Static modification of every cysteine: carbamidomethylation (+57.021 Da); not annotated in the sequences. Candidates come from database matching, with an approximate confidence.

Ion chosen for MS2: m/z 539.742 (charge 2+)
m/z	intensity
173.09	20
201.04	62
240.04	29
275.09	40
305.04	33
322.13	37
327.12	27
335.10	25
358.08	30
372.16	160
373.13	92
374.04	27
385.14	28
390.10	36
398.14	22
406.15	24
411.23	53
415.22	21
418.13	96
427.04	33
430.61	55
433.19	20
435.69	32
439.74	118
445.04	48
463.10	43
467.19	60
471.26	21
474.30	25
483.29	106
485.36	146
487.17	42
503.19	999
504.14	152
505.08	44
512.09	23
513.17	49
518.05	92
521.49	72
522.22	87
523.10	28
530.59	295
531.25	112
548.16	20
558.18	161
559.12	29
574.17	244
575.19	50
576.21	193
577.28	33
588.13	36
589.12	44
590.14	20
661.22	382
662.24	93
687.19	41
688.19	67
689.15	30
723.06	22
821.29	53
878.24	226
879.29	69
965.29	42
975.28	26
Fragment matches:
335.10,y2 +CR
406.15,y3 +A
503.19,y4 +P
574.17,y5 +A
661.22,y6 +S
821.29,y7 +C
878.24,y8 +G
439.74,y8(2+)
965.29,y9 +S
483.29,y9(2+)
201.04,b2 +LS
418.13,b4 +GC
576.21,b6 +SA
240.04,b3-H2O
487.17,b5-H2O
558.18,b6-H2O
173.09,a2
390.10,a4
548.16,a6
530.59,precursor-H2O(2+)
504.14,y4 iso1
559.12,b6-H2O iso1
575.19,y5 iso1
577.28,b6 iso1
662.24,y6 iso1
879.29,y8 iso1
Leading candidate: LSGCSAPACR
Certainty: almost certain
Alternative assignments: n/a
Elemental formula: C41H71N15O15S2
Monoisotopic mass: 1077.4695 Da
Bond coverage: 8 of 9
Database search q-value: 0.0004
Cleavage: one end was not made by the enzyme

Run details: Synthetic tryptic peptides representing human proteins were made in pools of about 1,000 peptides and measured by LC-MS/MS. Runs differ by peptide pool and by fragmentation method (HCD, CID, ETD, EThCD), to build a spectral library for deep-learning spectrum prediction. Conditions of this sample: run type: standard; material: synthetic tryptic peptide pool. Tandem mass spectra were obtained on Orbitrap Fusion ETD by means of CID fragmentation. MS2 resolution: low (0.5 m/z tolerance). Source: synthetic peptides.